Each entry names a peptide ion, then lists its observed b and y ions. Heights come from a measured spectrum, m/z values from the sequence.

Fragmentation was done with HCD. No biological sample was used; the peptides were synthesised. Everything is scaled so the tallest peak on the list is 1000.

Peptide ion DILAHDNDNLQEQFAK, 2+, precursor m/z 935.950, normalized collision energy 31
147.113; 352 = y(1) | 218.150; 516 = y(2) | 229.118; 1000 = b(2) | 342.202; 665 = b(3) | 365.218; 557 = y(3) | 413.239; 161 = b(4) | 493.277; 331 = y(4) | 504.723; 56 = b(9)^2+
550.298; 262 = b(5) | 561.265; 119 = b(10)^2+ | 622.320; 365 = y(5) | 625.294; 102 = b(11)^2+ | 665.325; 287 = b(6) | 689.815; 114 = b(12)^2+ | 729.834; 929 = y(12)^2+ | 750.378; 255 = y(6)
765.353; 431 = y(13)^2+ | 779.368; 109 = b(7) | 821.895; 245 = y(14)^2+ | 827.379; 78 = b(14)^2+ | 863.462; 116 = y(7) | 878.437; 73 = y(15)^2+ | 894.395; 273 = b(8) | 977.505; 268 = y(8)
1008.438; 413 = b(9) | 1092.532; 133 = y(9) | 1121.522; 454 = b(10) | 1206.575; 321 = y(10) | 1249.581; 277 = b(11) | 1321.602; 603 = y(11) | 1378.623; 270 = b(12) | 1458.661; 421 = y(12)
1506.682; 135 = b(13) | 1529.698; 185 = y(13) | 1642.782; 38 = y(14) | 1653.750; 54 = b(14) | 1724.787; 38 = b(15)

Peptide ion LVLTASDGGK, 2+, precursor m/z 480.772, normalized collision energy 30
147.113; 355 = y(1) | 204.134; 41 = y(2) | 213.160; 497 = b(2) | 261.156; 133 = y(3) | 463.215; 109 = y(5) | 534.252; 203 = y(6) | 635.299; 482 = y(7) | 748.384; 1000 = y(8)
847.452; 95 = y(9)

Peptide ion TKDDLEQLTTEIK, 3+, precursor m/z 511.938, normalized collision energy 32
147.113; 166 = y(1) | 230.150; 122 = b(2) | 230.606; 42 = b(4)^2+ | 245.647; 5 = y(4)^2+ | 260.197; 356 = y(2) | 296.171; 35 = y(5)^2+ | 345.177; 51 = b(3) | 351.669; 111 = b(6)^2+
352.713; 12 = y(6)^2+ | 389.239; 111 = y(3) | 415.698; 56 = b(7)^2+ | 460.204; 287 = b(4) | 472.240; 54 = b(8)^2+ | 490.287; 356 = y(4) | 522.764; 9 = b(9)^2+ | 573.288; 365 = b(5)
591.335; 1000 = y(5) | 694.351; 5 = b(12)^2+ | 702.330; 252 = b(6) | 704.419; 506 = y(6) | 716.880; 12 = y(12)^2+ | 830.389; 246 = b(7) | 832.477; 145 = y(7) | 943.473; 41 = b(8)
961.520; 12 = y(8)

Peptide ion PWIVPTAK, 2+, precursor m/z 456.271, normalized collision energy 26
147.113; 88 = y(1) | 218.150; 74 = y(2) | 284.139; 708 = b(2) | 319.198; 24 = y(3) | 397.223; 201 = b(3) | 407.745; 40 = y(7)^2+ | 416.250; 792 = y(4) | 496.292; 111 = b(4)
515.319; 342 = y(5) | 593.345; 4 = b(5) | 628.403; 1000 = y(6) | 694.392; 20 = b(6) | 765.429; 21 = b(7) | 814.482; 604 = y(7)

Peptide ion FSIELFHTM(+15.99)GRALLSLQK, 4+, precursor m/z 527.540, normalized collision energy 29
147.113; 120 = y(1) | 235.108; 269 = b(2) | 275.171; 16 = y(2) | 348.192; 20 = b(3) | 457.591; 58 = y(12)^3+ | 475.287; 21 = y(4) | 477.234; 26 = b(4) | 506.613; 86 = y(13)^3+
544.308; 239 = y(14)^3+ | 587.322; 637 = y(15)^3+ | 617.353; 134 = y(11)^2+ | 625.017; 861 = y(16)^3+ | 654.028; 882 = y(17)^3+ | 654.349; 1000 = b(17)^3+ | 668.329; 56 = b(11)^2+ | 685.882; 268 = y(12)^2+
759.417; 222 = y(13)^2+ | 815.958; 197 = y(14)^2+ | 860.448; 23 = b(15)^2+ | 880.480; 260 = y(15)^2+

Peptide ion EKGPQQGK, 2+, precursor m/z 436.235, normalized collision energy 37
147.113; 1000 = y(1) | 204.134; 41 = y(2) | 258.145; 410 = b(2) | 614.326; 672 = y(6) | 725.358; 376 = b(7)

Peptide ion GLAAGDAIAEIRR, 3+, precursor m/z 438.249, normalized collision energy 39
171.113; 955 = b(2) | 175.119; 975 = y(1) | 222.656; 134 = y(3)^2+ | 242.150; 254 = b(3) | 287.177; 28 = y(4)^2+ | 322.696; 161 = y(5)^2+ | 331.220; 36 = y(2) | 379.238; 175 = y(6)^2+
414.756; 1000 = y(7)^2+ | 444.304; 165 = y(3) | 472.270; 116 = y(8)^2+ | 500.780; 368 = y(9)^2+ | 536.299; 400 = y(10)^2+ | 571.817; 425 = y(11)^2+ | 573.347; 87 = y(4) | 628.359; 178 = y(12)^2+
644.384; 321 = y(5) | 757.468; 79 = y(6) | 828.505; 48 = y(7) | 943.532; 14 = y(8) | 1000.553; 22 = y(9)

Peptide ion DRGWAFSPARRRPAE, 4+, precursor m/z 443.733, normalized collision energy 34
148.060; 102 = y(1) | 219.098; 13 = y(2) | 258.122; 94 = b(4)^2+ | 272.135; 79 = b(2) | 293.640; 56 = b(5)^2+ | 314.680; 17 = y(5)^2+ | 316.150; 51 = y(3) | 318.186; 88 = y(8)^3+
329.157; 129 = b(3) | 347.197; 104 = y(9)^3+ | 367.174; 22 = b(6)^2+ | 392.730; 14 = y(6)^2+ | 396.220; 255 = y(10)^3+ | 419.899; 136 = y(11)^3+ | 428.249; 23 = y(7)^2+ | 472.251; 98 = y(4)
476.775; 796 = y(8)^2+ | 481.925; 23 = y(12)^3+ | 486.260; 26 = b(12)^3+ | 500.932; 85 = y(13)^3+ | 515.236; 560 = b(4) | 520.291; 1000 = y(9)^2+ | 586.273; 947 = b(5) | 593.826; 917 = y(10)^2+
629.344; 409 = y(11)^2+ | 733.342; 161 = b(6) | 820.374; 24 = b(7)

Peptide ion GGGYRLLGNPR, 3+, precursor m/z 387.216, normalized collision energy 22
115.050; 153 = b(2) | 136.589; 12 = y(2)^2+ | 172.072; 30 = b(3) | 175.119; 11 = y(1) | 193.611; 8 = y(3)^2+ | 222.122; 10 = y(4)^2+ | 246.122; 15 = b(5)^2+ | 272.172; 112 = y(2)
278.664; 18 = y(5)^2+ | 302.664; 34 = b(6)^2+ | 335.135; 2 = b(4) | 335.206; 2 = y(6)^2+ | 359.206; 31 = b(7)^2+ | 386.215; 50 = y(3) | 413.256; 85 = y(7)^2+ | 443.236; 499 = y(4)
444.738; 4 = b(9)^2+ | 491.236; 44 = b(5) | 494.788; 213 = y(8)^2+ | 523.299; 1000 = y(9)^2+ | 551.809; 95 = y(10)^2+ | 556.320; 49 = y(5) | 604.320; 66 = b(6) | 669.404; 9 = y(6)
717.404; 15 = b(7) | 774.426; 13 = b(8) | 888.469; 2 = b(9)

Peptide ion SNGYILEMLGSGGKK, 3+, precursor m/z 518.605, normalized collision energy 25
147.113; 81 = y(1) | 202.082; 154 = b(2) | 259.104; 56 = b(3) | 389.218; 20 = y(8)^2+ | 453.739; 34 = y(9)^2+ | 476.283; 36 = y(5) | 510.281; 358 = y(10)^2+ | 533.304; 223 = y(6)
566.823; 501 = y(11)^2+ | 646.388; 96 = y(7) | 648.355; 135 = y(12)^2+ | 676.866; 1000 = y(13)^2+ | 704.350; 233 = b(14)^2+ | 733.887; 82 = y(14)^2+ | 777.429; 114 = y(8) | 906.471; 92 = y(9)
1019.555; 25 = y(10)

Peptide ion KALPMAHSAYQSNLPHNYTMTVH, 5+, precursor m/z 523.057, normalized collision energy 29
156.077; 987 = y(1) | 200.139; 84 = b(2) | 244.120; 18 = y(4)^2+ | 255.145; 113 = y(2) | 313.223; 107 = b(3) | 356.193; 194 = y(3) | 375.210; 49 = b(7)^2+ | 400.206; 37 = b(11)^3+
410.276; 23 = b(4) | 418.726; 123 = b(8)^2+ | 454.245; 490 = b(9)^2+ | 487.233; 259 = y(4) | 501.727; 270 = y(8)^2+ | 504.926; 27 = b(14)^3+ | 535.776; 520 = b(10)^2+ | 541.317; 19 = b(5)
550.253; 1000 = y(9)^2+ | 588.281; 102 = y(5) | 599.805; 253 = b(11)^2+ | 606.795; 141 = y(10)^2+ | 620.977; 67 = b(17)^3+ | 643.322; 84 = b(12)^2+ | 663.817; 145 = y(11)^2+ | 675.332; 41 = b(18)^3+
700.343; 145 = b(13)^2+ | 707.333; 250 = y(12)^2+ | 709.014; 22 = b(19)^3+ | 749.413; 36 = b(7) | 751.344; 48 = y(6) | 865.387; 125 = y(7) | 907.482; 55 = b(9) | 1002.446; 29 = y(8)
1070.545; 25 = b(10) | 1099.499; 44 = y(9)